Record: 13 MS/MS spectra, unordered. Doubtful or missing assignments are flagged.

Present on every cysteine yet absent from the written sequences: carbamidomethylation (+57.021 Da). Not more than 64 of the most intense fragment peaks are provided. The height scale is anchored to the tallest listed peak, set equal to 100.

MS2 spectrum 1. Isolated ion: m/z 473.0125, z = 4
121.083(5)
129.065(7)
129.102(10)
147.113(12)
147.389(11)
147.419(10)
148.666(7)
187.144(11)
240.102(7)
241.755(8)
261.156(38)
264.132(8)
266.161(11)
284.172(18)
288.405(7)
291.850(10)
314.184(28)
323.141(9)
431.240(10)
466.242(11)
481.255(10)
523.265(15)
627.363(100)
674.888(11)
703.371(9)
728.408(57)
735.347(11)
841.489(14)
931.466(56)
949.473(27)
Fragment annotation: 147.113 is y1 +K, 284.172 is y2 +H, 431.240 is y3 +F, 627.363 is y5 +PV, 314.184 is y5++, 728.408 is y6 +T, 841.489 is y7 +I, 129.065 is b2 +AG, 523.265 is b6, 735.347 is b8 +PD, 949.473 is b10 +LT, 129.102 is y1-H2O, 266.161 is y2-H2O, 674.888 is y12-H2O++, 931.466 is b10-H2O, 481.255 is internal PVFH
First choice: AGGSHLPDLTVITPVFHK
Chance of being right: 99%
Also possible: none in contention
Modified residues: none
Chemical formula: C87H137N23O24
Calculated mass: 1888.0207 Da
Precursor mass error: +0.1 ppm
Intensity explained: 72%

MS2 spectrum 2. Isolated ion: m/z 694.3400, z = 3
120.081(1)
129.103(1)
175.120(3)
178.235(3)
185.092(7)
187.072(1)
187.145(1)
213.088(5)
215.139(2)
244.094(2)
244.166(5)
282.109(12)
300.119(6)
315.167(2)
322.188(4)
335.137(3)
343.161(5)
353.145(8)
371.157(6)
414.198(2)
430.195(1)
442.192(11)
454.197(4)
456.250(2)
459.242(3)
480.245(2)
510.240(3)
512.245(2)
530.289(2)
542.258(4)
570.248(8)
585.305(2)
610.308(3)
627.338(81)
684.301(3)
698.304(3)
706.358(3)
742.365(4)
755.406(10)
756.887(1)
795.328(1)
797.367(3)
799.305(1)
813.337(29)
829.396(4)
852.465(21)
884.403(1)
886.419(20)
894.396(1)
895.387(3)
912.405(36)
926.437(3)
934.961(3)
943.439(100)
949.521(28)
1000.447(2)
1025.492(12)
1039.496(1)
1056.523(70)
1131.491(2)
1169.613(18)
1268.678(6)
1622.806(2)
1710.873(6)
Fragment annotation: 175.120 is y1 +R, 322.188 is y2 +F, 459.242 is y3 +H, 530.289 is y4 +A, 627.338 is y5 +P, 742.365 is y6 +D, 829.396 is y7 +S, 886.419 is y8 +G, 943.439 is y9 +G, 1056.523 is y10 +L, 1169.613 is y11 +I, 585.305 is y11++, 1268.678 is y12 +V, 1710.873 is y17, 934.961 is y19++ +SA, 213.088 is b2 +DP, 300.119 is b3 +S, 371.157 is b4 +A, 442.192 is b5 +A, 570.248 is b6 +Q, 684.301 is b8 +GG, 813.337 is b9 +E, 912.405 is b10 +V, 1025.492 is b11 +I, 610.308 is y5-NH3, 1039.496 is y10-NH3, 1622.806 is y16-NH3, 282.109 is b3-H2O, 353.145 is b4-H2O, 795.328 is b9-H2O, 894.396 is b10-H2O, 895.387 is b10-NH3, 185.092 is a2, 343.161 is a4, 414.198 is a5, 542.258 is a6, 187.072 is internal GE, 244.094 is internal GGE, 315.167 is internal LGGS, 512.245 is internal PSAAQG, 120.081 is immonium F
First choice: DPSAAQGGEVILGGSDPAHFR
Chance of being right: 98%
Also possible: none in contention
Modified residues: none
Chemical formula: C89H137N27O31
Calculated mass: 2079.9974 Da
Precursor mass error: +0.4 ppm
Intensity explained: 82%

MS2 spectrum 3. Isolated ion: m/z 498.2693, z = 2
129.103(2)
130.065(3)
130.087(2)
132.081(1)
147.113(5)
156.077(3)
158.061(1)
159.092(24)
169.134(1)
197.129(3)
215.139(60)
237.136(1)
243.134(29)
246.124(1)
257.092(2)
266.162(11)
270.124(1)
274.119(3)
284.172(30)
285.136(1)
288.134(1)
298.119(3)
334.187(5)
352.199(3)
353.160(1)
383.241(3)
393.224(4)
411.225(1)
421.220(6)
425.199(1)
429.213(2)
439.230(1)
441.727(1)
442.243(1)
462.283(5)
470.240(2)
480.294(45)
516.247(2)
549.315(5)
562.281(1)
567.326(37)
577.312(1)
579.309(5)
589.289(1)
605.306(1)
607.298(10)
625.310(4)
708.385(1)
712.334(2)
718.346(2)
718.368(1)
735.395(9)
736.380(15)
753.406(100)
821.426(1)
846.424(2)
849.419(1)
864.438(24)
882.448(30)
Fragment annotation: 147.113 is y1 +K, 284.172 is y2 +H, 383.241 is y3 +V, 480.294 is y4 +P, 567.326 is y5 +S, 753.406 is y6 +W, 882.448 is y7 +E, 441.727 is y7++, 243.134 is b2 +LE, 429.213 is b3 +W, 516.247 is b4 +S, 849.419 is b7 +PVH, 129.103 is y1-H2O, 130.087 is y1-NH3, 266.162 is y2-H2O, 462.283 is y4-H2O, 549.315 is y5-H2O, 735.395 is y6-H2O, 736.380 is y6-NH3, 864.438 is y7-H2O, 215.139 is a2, 821.426 is a7, 169.134 is internal PV-CO, 197.129 is internal PV, 237.136 is internal VH, 246.124 is internal WS-CO, 274.119 is internal WS, 334.187 is internal PVH, 421.220 is internal SPVH, 470.240 is internal WSPV, 159.092 is immonium W
First choice: LEWSPVHK
Chance of being right: 99%
Also possible: none in contention
Modified residues: none
Chemical formula: C47H70N12O12
Calculated mass: 994.5236 Da
Precursor mass error: +0.4 ppm
Intensity explained: 88%

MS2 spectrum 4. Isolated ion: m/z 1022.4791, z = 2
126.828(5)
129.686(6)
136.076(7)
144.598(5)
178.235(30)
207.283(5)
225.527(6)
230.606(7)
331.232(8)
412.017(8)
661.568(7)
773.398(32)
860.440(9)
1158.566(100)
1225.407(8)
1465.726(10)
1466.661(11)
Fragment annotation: 331.232 is y3 +LAK, 773.398 is y7, 860.440 is y8 +S, 1158.566 is y11 +PNS, 136.076 is immonium Y
First choice: VGTYSAGSYPNSSPSEELAK
Chance of being right: 60%
Also possible: something unlisted, 40%

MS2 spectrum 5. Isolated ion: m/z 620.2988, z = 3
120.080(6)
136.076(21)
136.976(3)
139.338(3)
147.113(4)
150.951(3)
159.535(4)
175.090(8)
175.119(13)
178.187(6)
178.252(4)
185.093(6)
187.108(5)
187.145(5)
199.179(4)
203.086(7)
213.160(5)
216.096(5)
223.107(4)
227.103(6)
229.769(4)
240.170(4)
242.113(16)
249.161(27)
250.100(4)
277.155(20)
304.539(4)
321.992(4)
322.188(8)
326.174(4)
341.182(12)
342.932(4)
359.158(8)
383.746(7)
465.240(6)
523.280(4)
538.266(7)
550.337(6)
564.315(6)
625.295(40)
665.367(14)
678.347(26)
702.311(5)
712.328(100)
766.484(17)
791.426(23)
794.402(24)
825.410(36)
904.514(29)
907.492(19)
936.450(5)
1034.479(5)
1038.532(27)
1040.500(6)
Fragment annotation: 175.119 is y1 +R, 322.188 is y2 +F, 538.266 is y4 +SE, 625.295 is y5 +S, 712.328 is y6 +S, 825.410 is y7 +L, 1040.500 is y9 +SQ, 1034.479 is b10, 936.450 is y8-NH3, 702.311 is b7-H2O, 223.107 is a2, 242.113 is internal SGP, 326.174 is internal PLD, 120.080 is immonium F, 136.076 is immonium Y
First choice: YSGPLDSVSQLSSSEFR
Chance of being right: 90%
Also possible: none in contention
Modified residues: none
Chemical formula: C80H123N21O30
Calculated mass: 1857.8745 Da
Precursor mass error: +0.1 ppm
Intensity explained: 42%

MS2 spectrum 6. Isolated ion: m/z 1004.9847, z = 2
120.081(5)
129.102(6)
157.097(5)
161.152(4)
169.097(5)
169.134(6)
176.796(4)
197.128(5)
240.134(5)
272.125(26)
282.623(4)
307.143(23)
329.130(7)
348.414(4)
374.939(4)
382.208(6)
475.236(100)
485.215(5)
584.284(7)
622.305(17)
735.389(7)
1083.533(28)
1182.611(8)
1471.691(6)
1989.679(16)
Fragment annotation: 307.143 is y2 +CK, 475.236 is y4 +PA, 622.305 is y5 +F, 735.389 is y6 +L, 1083.533 is y9 +ANY, 1182.611 is y10 +V, 157.097 is b2 +GV, 272.125 is b3 +D, 129.102 is a2, 169.097 is internal AP, 169.134 is internal PV-CO, 197.128 is internal PV, 329.130 is internal PAC, 120.081 is immonium F
First choice: GVDAPVCQVANYLFPACK
Chance of being right: 90%
Also possible: none in contention
Modified residues: only the fixed ones
Chemical formula: C89H137N23O26S2
Calculated mass: 2007.9547 Da
Precursor mass error: +0.1 ppm
Intensity explained: 79%

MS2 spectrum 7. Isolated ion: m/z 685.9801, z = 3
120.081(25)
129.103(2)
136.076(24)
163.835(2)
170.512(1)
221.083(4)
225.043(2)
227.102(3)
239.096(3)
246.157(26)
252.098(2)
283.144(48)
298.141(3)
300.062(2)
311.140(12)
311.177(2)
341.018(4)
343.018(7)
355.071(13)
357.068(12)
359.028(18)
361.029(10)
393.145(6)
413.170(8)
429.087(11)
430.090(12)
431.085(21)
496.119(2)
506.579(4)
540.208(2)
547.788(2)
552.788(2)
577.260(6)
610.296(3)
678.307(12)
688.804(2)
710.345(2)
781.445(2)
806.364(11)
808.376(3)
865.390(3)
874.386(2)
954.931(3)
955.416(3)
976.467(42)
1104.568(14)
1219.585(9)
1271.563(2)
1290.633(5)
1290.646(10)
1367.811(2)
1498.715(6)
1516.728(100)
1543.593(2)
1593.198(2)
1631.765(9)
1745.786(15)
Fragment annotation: 246.157 is y2 +AR, 577.260 is y5 +SED, 678.307 is y6 +T, 806.364 is y7 +Q, 976.467 is y9 +GL, 1104.568 is y10 +K, 552.788 is y10++, 1219.585 is y11 +D, 610.296 is y11++, 1290.633 is y12 +A, 710.345 is y13++ +E, 1516.728 is y14 +P, 1631.765 is y15 +D, 1745.786 is y16 +N, 954.931 is y17++ +Y, 311.140 is b2 +FY, 540.208 is b4 +ND, 1498.715 is y14-H2O, 283.144 is a2, 227.102 is internal PE, 298.141 is internal PEA, 413.170 is internal DPEA, 120.081 is immonium F, 136.076 is immonium Y
First choice: FYNDPEADKGLQTSEDAR
Chance of being right: 99%
Also possible: none in contention
Modified residues: none
Chemical formula: C87H130N24O34
Calculated mass: 2054.9181 Da
Precursor mass error: +0.2 ppm
Intensity explained: 69%

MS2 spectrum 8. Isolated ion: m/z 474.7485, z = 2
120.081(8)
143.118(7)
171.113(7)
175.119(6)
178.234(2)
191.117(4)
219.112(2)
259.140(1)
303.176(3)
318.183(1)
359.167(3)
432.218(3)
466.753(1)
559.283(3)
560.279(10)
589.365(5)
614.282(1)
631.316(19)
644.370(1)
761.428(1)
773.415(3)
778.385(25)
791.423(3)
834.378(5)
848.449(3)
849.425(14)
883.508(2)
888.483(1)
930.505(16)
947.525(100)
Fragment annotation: 175.119 is y1 +R, 303.176 is y2 +Q, 432.218 is y3 +E, 560.279 is y4 +Q, 631.316 is y5 +A, 778.385 is y6 +F, 849.425 is y7 +A, 171.113 is b2 +VA, 318.183 is b3 +F, 143.118 is a2, 191.117 is internal AF-CO, 219.112 is internal AF, 120.081 is immonium F
First choice: VAFAQEQR
Chance of being right: 99%
Also possible: none in contention
Modified residues: none
Chemical formula: C41H65N13O13
Calculated mass: 947.4825 Da
Precursor mass error: -0.0 ppm
Intensity explained: 42%

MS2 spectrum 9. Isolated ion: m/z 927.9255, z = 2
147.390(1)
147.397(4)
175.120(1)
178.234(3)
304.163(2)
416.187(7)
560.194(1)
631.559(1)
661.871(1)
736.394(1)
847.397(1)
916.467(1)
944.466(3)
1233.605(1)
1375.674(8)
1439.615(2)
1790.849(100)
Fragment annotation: 175.120 is y1 +R, 304.163 is y2 +E, 416.187 is b4, 944.466 is b10, 847.397 is y15-NH3++, 916.467 is a10
First choice: GSRDPFAAAAPM[+15.9949]YAEER
Chance of being right: 90%
Also possible: none in contention
Modified residues: oxidation on M12
Chemical formula: C79H119N23O27S
Calculated mass: 1853.8366 Da
Precursor mass error: -0.1 ppm
Intensity explained: 11%

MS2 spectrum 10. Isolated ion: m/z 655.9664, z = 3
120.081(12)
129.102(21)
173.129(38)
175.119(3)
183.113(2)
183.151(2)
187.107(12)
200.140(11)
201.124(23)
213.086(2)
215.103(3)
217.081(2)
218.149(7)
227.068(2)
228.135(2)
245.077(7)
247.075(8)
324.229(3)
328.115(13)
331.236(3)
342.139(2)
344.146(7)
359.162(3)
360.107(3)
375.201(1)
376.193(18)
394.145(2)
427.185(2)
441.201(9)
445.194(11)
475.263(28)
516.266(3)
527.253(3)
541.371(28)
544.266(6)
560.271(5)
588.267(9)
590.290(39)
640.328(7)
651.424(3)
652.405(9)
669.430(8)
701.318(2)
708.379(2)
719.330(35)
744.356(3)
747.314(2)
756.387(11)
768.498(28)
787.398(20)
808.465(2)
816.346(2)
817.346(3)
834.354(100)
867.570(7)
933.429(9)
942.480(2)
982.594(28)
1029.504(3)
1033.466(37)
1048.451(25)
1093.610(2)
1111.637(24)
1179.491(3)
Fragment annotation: 175.119 is y1 +R, 376.193 is y3 +SN, 475.263 is y4 +V, 590.290 is y5 +D, 719.330 is y6 +E, 834.354 is y7 +D, 933.429 is y8 +V, 1048.451 is y9 +D, 1179.491 is y10 +M, 200.140 is b2 +AK, 527.253 is b5 +PDD, 640.328 is b6 +L, 787.398 is b7 +F, 1033.466 is b9 +MD, 359.162 is y3-NH3, 701.318 is y6-H2O, 816.346 is y7-H2O, 183.113 is b2-NH3, 187.107 is internal VS, 213.086 is internal PD, 215.103 is internal DV, 217.081 is internal DE-CO, 227.068 is internal DE-H2O, 245.077 is internal DE, 247.075 is internal MD, 328.115 is internal PDD, 344.146 is internal DDL, 394.145 is internal FMD, 441.201 is internal PDDL, 588.267 is internal PDDLF, 120.081 is immonium F
First choice: AKPDDLFMDVDEDVSNR
Chance of being right: 99%
Also possible: none in contention
Modified residues: none
Chemical formula: C82H128N22O32S
Calculated mass: 1964.8786 Da
Precursor mass error: -0.6 ppm
Intensity explained: 59%

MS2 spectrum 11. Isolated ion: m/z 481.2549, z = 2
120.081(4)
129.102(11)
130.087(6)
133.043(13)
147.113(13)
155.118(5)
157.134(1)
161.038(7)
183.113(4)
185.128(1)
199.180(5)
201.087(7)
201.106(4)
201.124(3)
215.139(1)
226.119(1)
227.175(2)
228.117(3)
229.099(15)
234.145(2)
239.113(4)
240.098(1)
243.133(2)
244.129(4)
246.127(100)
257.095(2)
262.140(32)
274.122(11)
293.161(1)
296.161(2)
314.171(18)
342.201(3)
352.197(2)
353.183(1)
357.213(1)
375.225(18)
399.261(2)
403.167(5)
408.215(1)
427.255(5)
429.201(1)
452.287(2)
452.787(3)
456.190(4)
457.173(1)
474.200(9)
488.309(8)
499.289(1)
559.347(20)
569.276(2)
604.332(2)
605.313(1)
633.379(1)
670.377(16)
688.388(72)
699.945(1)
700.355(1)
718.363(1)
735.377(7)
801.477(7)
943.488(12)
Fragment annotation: 147.113 is y1 +K, 262.140 is y2 +D, 375.225 is y3 +I, 488.309 is y4 +L, 559.347 is y5 +A, 688.388 is y6 +E, 801.477 is y7 +I, 274.122 is b2 +CI, 403.167 is b3 +E, 474.200 is b4 +A, 129.102 is y1-H2O, 130.087 is y1-NH3, 244.129 is y2-H2O, 357.213 is y3-H2O, 670.377 is y6-H2O, 456.190 is b4-H2O, 569.276 is b5-H2O, 133.043 is a1, 246.127 is a2, 157.134 is internal AL-CO, 185.128 is internal AL, 199.180 is internal LI-CO, 201.087 is internal EA, 215.139 is internal IE-CO, 227.175 is internal LI, 243.133 is internal IE, 296.161 is internal IEA-H2O, 314.171 is internal IEA, 342.201 is internal LID, 427.255 is internal IEAL
First choice: CIEALIDK
Chance of being right: 99%
Also possible: none in contention
Modified residues: only the fixed ones
Chemical formula: C41H72N10O14S
Calculated mass: 960.4950 Da
Precursor mass error: +0.2 ppm
Intensity explained: 80%

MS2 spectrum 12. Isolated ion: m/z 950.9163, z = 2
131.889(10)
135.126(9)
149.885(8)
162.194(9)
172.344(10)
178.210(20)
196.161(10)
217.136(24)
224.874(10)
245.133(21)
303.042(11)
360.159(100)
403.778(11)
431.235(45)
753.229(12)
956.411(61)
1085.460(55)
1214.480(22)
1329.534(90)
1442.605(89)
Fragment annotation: 956.411 is y10, 1085.460 is y11 +E, 1329.534 is y13 +DE, 1442.605 is y14 +I, 245.133 is b2 +ML, 360.159 is b3 +D, 217.136 is a2
First choice: MLDVIDEEGSSGSSMTSR
Chance of being right: 90%
Also possible: none in contention
Modified residues: none
Chemical formula: C74H125N21O33S2
Calculated mass: 1899.8190 Da
Precursor mass error: -0.5 ppm
Intensity explained: 70%

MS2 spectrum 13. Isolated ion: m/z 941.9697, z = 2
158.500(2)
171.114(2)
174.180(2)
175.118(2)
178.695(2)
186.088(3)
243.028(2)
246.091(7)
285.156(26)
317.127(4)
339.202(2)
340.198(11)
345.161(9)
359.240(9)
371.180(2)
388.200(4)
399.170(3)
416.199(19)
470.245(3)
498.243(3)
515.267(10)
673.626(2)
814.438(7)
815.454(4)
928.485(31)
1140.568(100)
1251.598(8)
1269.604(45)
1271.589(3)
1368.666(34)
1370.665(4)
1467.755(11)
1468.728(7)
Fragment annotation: 175.118 is y1 +R, 359.240 is y3 +IA, 814.438 is y8, 928.485 is y9 +N, 1140.568 is y11 +PD, 1269.604 is y12 +E, 1368.666 is y13 +V, 1467.755 is y14 +V, 171.114 is b2 +VA, 285.156 is b3 +N, 416.199 is b4 +M, 515.267 is b5 +V, 1251.598 is y12-H2O, 399.170 is b4-NH3, 498.243 is b5-NH3, 388.200 is a4, 186.088 is internal AN, 246.091 is internal NM, 317.127 is internal ANM, 345.161 is internal NMV
First choice: VANMVVEPDNPTAADIAR
Chance of being right: 99%
Also possible: none in contention
Modified residues: none
Chemical formula: C79H131N23O28S
Calculated mass: 1881.9255 Da
Precursor mass error: -0.3 ppm
Intensity explained: 88%

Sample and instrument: Species in the dataset: Spodoptera frugiperda and Trichoplusia ni. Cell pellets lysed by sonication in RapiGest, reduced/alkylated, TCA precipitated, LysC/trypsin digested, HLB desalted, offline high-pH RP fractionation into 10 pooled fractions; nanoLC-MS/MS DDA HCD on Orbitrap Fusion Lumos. Proteins were subjected to digestion with trypsin. The peak lists were processed by MaxQuant, which moves fragments of known charge to their 1+ m/z.